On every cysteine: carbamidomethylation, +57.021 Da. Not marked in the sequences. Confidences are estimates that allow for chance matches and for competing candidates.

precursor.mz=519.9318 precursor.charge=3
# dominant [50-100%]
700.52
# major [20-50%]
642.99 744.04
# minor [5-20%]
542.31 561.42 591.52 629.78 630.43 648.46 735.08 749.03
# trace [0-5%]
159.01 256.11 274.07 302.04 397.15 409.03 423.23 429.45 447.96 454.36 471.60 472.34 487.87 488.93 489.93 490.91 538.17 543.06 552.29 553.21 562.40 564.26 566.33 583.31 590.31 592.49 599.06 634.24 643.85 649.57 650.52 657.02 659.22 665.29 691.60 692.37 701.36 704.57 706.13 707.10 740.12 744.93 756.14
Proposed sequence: ASDYTINKIEFEK 0.99
Theoretical neutral mass: 1556.7722 Da | Mass error: +0.9 ppm | Explained intensity: 58% | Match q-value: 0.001 | From protein: DUF1410 domain-containing protein (mhp446, Q600K9) | Measured neutral mass: 1556.774 Da
Fragment matches: [(423.23, "y3"), (454.36, "y7++"), (552.29, "y4"), (561.42, "y9++"), (642.99, "y10++"), (665.29, "y5"), (700.52, "y11++"), (744.04, "y12++")]

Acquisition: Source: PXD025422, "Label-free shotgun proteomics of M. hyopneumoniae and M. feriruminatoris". Organisms in this study: Mesomycoplasma hyopneumoniae 232 and Mycoplasma feriruminatoris. The proteins were cleaved with trypsin. Data were collected with CID fragmentation on LTQ Orbitrap Velos. Fragment masses are of low resolution, good to about 0.5 m/z.